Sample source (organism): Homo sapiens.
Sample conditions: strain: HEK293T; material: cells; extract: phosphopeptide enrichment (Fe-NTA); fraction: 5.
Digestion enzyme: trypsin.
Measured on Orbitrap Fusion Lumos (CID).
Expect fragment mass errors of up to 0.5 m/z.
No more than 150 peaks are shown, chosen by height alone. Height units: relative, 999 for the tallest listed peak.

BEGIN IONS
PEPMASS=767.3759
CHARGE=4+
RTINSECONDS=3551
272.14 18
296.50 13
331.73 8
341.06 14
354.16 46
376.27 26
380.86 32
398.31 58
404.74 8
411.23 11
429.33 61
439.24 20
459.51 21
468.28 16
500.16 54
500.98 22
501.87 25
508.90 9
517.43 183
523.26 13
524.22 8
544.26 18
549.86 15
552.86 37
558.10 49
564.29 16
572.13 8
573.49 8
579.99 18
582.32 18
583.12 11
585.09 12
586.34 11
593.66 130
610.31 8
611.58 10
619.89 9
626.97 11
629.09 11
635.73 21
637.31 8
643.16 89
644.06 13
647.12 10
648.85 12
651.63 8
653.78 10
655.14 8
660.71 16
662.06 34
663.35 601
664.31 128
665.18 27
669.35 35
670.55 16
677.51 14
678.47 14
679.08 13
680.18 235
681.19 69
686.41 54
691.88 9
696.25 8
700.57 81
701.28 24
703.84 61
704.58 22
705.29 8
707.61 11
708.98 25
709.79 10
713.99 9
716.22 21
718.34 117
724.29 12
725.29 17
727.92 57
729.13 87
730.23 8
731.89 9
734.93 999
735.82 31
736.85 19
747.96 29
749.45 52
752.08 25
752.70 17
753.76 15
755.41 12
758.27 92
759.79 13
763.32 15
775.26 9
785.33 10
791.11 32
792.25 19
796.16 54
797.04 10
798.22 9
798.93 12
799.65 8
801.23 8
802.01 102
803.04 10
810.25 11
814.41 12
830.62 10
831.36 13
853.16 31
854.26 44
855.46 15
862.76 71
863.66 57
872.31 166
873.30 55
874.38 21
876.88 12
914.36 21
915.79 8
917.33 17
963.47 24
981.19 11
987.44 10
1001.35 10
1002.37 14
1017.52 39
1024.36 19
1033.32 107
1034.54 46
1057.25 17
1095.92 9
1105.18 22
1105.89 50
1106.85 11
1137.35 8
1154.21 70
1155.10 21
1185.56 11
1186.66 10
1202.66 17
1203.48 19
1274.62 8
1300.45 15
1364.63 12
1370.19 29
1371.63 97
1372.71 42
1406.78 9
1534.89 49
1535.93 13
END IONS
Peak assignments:
680.18 → y6
1033.32 → y9
517.43 → y9++
552.86 → y10++
718.34 → y13++
398.31 → b2
663.35 → b5
1534.89 → b13
1017.52 → b18++
669.35 → y13-H3PO4++
758.27 → y14-NH3++ or y14-H2O++
872.31 → b15-H2O++ or b15-NH3++
664.31 → b5 isotope
681.19 → y6 isotope
1535.93 → b13 isotope
Candidate sequences:
- (tmt)-PAPPAPPPPQNLQPESDAPQQPGSS(ph)PR	90%
- (tmt)-PAPPAPPPPQNLQPESDAPQQPGS(ph)SPR	10%
Calculated mass: 3065.4811 Da
Matched intensity: 32%
Bonds covered: 7 of 26
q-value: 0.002
Species: Homo sapiens
Observed mass: 3065.474 Da
Residues whose order the peaks leave open: P1-A2, P3-A5, P6-Q13, E15-D17, P19-Q21, P22-R27